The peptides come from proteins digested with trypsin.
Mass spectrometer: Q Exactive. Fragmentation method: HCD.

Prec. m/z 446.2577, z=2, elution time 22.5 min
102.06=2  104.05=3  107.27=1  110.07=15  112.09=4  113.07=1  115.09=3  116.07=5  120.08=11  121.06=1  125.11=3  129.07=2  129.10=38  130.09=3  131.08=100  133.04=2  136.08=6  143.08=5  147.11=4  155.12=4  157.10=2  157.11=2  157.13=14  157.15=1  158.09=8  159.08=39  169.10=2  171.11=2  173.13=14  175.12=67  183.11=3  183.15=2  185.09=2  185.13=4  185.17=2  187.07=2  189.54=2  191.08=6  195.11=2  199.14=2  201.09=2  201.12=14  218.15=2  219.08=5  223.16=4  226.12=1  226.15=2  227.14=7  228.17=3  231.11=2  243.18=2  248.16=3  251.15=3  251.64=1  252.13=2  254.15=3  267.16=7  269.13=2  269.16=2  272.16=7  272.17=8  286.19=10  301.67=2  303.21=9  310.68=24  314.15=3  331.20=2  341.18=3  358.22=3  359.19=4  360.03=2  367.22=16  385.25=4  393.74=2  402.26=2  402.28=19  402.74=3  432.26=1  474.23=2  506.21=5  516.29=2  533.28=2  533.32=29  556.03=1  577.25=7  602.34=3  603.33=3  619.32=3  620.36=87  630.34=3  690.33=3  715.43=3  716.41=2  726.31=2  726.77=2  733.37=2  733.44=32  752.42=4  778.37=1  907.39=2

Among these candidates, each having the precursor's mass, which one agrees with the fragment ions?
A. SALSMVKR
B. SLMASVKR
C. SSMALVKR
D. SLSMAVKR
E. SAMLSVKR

SALSMVKR, option A. Matched b and y ions by option: 13 for A, 5 for B, 4 for C, 5 for D and 7 for E.

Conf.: very high
Peak labels: 175.12: y(1) +R; 303.21: y(2) +K; 402.28: y(3) +V; 533.32: y(4) +M; 267.16: y(4)(2+); 620.36: y(5) +S; 310.68: y(5)(2+); 733.44: y(6) +L; 367.22: y(6)(2+); 402.74: y(7)(2+) +A; 159.08: b(2) +SA; 272.16: b(3) +L; 359.19: b(4) +S; 157.11: y(1)-H2O; 158.09: y(1)-NH3; 286.19: y(2)-NH3; 385.25: y(3)-NH3; 516.29: y(4)-NH3; 602.34: y(5)-H2O; 603.33: y(5)-NH3; 301.67: y(5)-H2O(2+); 715.43: y(6)-H2O; 716.41: y(6)-NH3; 358.22: y(6)-H2O(2+); 393.74: y(7)-H2O(2+); 254.15: b(3)-H2O; 341.18: b(4)-H2O; 131.08: a(2); 331.20: a(4); 157.13: internal AL-CO; 173.13: internal LS-CO; 183.11: internal LS-H2O; 185.13: internal AL; 191.08: internal SM-CO; 201.12: internal LS; 219.08: internal SM; 228.17: internal VK; 104.05: immonium M; 112.09: immonium R-NH3